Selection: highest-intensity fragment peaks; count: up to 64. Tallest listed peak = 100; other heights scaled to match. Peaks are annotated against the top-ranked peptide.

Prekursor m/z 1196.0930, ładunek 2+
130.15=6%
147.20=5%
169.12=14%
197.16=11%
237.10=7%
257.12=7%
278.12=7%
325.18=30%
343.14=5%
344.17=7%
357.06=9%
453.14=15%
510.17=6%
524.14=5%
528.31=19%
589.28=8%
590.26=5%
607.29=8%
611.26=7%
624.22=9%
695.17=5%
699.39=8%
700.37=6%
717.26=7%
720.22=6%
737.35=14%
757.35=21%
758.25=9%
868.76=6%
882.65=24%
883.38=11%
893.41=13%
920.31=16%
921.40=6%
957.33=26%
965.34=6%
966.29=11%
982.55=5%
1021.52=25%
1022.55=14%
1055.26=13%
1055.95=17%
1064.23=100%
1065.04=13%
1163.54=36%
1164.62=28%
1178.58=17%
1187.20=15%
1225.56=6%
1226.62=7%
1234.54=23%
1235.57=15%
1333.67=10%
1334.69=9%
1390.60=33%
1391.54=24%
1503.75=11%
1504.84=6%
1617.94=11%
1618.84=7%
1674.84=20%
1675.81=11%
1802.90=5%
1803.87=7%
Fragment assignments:
130.15,y1-NH3
147.20,y1
237.10,a2
278.12,y2
344.17,b3-H2O
510.17,y4-H2O
528.31,y4
589.28,b5
699.39,b6-H2O
717.26,b6
757.35,y7 or b7-NH3
920.31,y8
921.40,y8 iso1
966.29,y18++
1021.52,y9
1022.55,y9 iso1
1055.26,y20-H2O++
1064.23,y20++
1187.20,precursor-H2O++
1234.54,y11
1235.57,y11 iso1
1333.67,y12
1334.69,y12 iso1
1390.60,y13
1391.54,y13 iso1
1503.75,y14
1504.84,y14 iso1
1617.94,y15
1618.84,y15 iso1
1674.84,y16
1675.81,y16 iso1
1802.90,y17
Possible peptides:
- YTPVQQGNLGVNVTYGGDHIMK	99%
Modifications: none
Elemental formula: C105H163N29O33S
Calculated monoisotopic mass: 2390.1689 Da
Backbone bonds with an ion: 14 of 21
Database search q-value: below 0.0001

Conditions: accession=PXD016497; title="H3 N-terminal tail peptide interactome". The sample originates from Xenopus laevis. Protease used: trypsin. Fragmentation: HCD; instrument: Orbitrap Fusion. Low-resolution MS/MS; allow 0.5 m/z on fragment masses.